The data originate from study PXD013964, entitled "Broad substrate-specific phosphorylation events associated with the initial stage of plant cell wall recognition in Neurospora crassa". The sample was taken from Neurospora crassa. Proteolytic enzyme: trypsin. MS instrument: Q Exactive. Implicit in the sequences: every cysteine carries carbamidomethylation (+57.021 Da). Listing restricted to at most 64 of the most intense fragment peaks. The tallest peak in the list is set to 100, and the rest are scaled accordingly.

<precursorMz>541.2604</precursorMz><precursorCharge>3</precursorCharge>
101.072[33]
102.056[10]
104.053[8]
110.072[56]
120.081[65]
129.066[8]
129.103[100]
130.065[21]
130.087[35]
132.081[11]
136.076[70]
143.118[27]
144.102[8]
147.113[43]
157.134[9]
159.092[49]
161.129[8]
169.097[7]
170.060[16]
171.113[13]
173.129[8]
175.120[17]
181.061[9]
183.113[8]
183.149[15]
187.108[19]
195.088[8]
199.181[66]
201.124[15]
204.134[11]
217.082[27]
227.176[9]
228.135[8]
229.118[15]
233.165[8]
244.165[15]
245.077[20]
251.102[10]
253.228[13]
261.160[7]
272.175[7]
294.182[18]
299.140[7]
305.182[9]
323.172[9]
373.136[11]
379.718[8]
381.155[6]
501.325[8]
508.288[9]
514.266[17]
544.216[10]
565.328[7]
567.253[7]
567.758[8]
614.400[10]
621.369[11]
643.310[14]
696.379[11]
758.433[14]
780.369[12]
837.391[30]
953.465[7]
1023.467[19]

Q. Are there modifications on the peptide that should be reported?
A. No modification to report.

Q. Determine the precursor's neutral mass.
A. 1620.759 Da, found by subtracting 1.00728 from the m/z and multiplying the difference by 3.

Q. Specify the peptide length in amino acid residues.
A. Peptide length = 13 residues.

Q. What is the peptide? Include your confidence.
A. LLDEQWGHEGYFK
Confidence: 99%
Other contenders: none found

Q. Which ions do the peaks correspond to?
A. 101.072 -> imm(Q), 102.056 -> imm(E), 110.072 -> imm(H), 120.081 -> imm(F), 129.103 -> y1-H2O, 130.087 -> y1-NH3, 136.076 -> imm(Y), 147.113 -> y1, 159.092 -> imm(W), 195.088 -> int GH, 199.181 -> a2, 201.124 -> int LD-CO, 217.082 -> int DE-CO, 227.176 -> b2, 229.118 -> int LD, 245.077 -> int DE, 294.182 -> y2, 373.136 -> int DEQ, 381.155 -> int GHEG, 514.266 -> y4, 567.758 -> y9-NH3++, 643.310 -> y5, 780.369 -> y6, 837.391 -> y7, 1023.467 -> y8

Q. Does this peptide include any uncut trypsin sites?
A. Missed sites: 0.

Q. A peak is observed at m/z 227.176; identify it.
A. m/z: 227.176 | Ion: b2 | Description: the first 2 residues (LL), charge 1+

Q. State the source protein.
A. aromatic-amino-acid transaminase (NCU09116, V5IRM1), residues 424 to 436.

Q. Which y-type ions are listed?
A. y1, y2, y4, y5, y6, y7 and y8.